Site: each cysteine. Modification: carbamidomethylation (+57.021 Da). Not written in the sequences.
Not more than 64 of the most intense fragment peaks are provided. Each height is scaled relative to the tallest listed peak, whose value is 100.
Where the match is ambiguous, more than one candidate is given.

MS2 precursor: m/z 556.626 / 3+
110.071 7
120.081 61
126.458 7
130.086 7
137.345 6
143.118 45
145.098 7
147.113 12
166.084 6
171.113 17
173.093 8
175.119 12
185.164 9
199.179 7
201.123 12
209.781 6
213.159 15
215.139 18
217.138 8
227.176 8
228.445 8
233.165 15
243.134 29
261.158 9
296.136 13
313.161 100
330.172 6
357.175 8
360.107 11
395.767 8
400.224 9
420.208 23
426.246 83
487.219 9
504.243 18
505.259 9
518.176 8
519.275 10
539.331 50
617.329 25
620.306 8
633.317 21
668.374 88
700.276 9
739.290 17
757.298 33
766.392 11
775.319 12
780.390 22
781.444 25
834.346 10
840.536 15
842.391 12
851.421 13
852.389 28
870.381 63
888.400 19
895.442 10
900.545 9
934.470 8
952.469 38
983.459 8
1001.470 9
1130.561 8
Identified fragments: 147.113 y1; 420.208 y4; 519.275 y5; 633.317 y6; 780.390 y7; 851.421 y8; 952.469 y9; 261.158 b2; 504.243 b4; 617.329 b5; 130.086 y1-NH3; 173.093 y3-H2O²⁺; 934.470 y9-H2O; 487.219 b4-NH3; 233.165 a2; 357.175 LEN internal; 120.081 F immonium
Match: FLENLVTAFNVGSEK
Estimated probability: 99%
Modified residues: none
Intensity explained: 25%
Cleavages seen: 10 of 14
Observed mass: 1666.856 Da
Termini: one end was not made by the enzyme
Order taken from the database: F1-L2, E3-N4, G12-E14

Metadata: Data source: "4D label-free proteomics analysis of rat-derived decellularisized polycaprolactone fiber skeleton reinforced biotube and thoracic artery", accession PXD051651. Origin (species): Rattus norvegicus. Recorded for this sample: material: decellularized polycaprolactone fiber reinforced biotube. Peptides were produced with trypsin as the protease. MS2 spectra: HCD, acquired on Orbitrap Fusion.